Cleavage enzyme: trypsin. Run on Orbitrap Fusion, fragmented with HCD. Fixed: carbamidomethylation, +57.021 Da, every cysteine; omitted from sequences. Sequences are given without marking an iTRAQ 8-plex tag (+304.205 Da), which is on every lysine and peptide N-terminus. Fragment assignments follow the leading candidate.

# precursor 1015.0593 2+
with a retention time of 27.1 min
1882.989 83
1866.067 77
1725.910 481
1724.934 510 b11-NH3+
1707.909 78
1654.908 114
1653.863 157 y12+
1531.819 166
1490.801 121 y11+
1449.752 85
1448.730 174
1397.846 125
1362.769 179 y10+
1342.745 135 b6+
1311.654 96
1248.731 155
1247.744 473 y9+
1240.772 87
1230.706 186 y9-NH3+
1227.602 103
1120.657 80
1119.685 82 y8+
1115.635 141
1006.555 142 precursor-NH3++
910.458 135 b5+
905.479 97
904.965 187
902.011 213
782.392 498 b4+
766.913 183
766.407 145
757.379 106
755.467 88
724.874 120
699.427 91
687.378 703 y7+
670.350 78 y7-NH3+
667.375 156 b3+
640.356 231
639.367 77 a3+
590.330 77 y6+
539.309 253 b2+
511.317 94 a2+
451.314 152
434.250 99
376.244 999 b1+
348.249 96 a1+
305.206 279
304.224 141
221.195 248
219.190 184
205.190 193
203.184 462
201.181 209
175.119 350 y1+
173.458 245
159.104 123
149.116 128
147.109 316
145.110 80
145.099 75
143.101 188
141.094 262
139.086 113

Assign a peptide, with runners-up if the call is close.
AYQDQKPGTSGLR [very high]

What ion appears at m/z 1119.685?
The ion observed at m/z 1119.685 is y8+. It represents the last 8 residues (KPGTSGLR), charge 1+.

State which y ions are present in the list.
y1, y6, y7, y8, y9, y10, y11 and y12.

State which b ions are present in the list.
b1, b2, b3, b4, b5 and b6.